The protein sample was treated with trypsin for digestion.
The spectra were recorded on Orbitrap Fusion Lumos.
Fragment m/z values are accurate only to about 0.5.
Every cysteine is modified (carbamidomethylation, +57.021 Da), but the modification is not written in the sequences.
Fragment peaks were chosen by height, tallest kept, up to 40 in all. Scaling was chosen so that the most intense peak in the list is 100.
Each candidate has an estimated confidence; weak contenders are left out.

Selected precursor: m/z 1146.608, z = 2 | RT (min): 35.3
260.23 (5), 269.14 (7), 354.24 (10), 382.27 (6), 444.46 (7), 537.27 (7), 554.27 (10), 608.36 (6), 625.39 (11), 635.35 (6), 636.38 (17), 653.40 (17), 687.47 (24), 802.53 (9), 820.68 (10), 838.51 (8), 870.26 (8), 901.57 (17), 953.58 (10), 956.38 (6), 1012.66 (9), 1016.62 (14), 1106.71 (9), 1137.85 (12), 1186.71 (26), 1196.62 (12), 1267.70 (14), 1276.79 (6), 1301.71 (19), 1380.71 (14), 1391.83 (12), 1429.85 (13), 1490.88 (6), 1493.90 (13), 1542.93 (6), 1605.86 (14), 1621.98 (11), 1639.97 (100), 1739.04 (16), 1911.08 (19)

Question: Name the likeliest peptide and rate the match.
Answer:
- GPNIGDVPLKDGIDVDGGEALLK, 99%

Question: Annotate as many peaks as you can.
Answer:
260.23,y2
269.14,b3
354.24,a4
382.27,b4
444.46,y4
537.27,b6-NH3
554.27,b6
625.39,a7
635.35,b7-H2O
636.38,b7-NH3
653.40,b7
687.47,y7
802.53,y8
820.68,y16++
870.26,y17++
901.57,y9
956.38,y19++
1012.66,y20++
1016.62,y10
1106.71,b11
1137.85,prec-H2O++
1186.71,y12
1276.79,b13
1301.71,y13
1391.83,b14
1429.85,y14
1490.88,b15
1542.93,y15
1605.86,b16
1621.98,y16-H2O
1639.97,y16
1739.04,y17
1911.08,y19

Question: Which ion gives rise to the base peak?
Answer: The ion y16 gives the peak at m/z 1639.97; it corresponds to the last 16 residues (PLKDGIDVDGGEALLK), charge 1+.

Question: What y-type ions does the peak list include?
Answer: y2, y4, y7, y8, y9, y10, y12, y13, y14, y15, y16, y17, y19 and y20.

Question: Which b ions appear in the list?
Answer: b3, b4, b6, b7, b11, b13, b14, b15 and b16.

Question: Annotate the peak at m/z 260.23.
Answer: The peak at m/z 260.23 is the ion y2, which here means the last 2 residues (LK), charge 1+.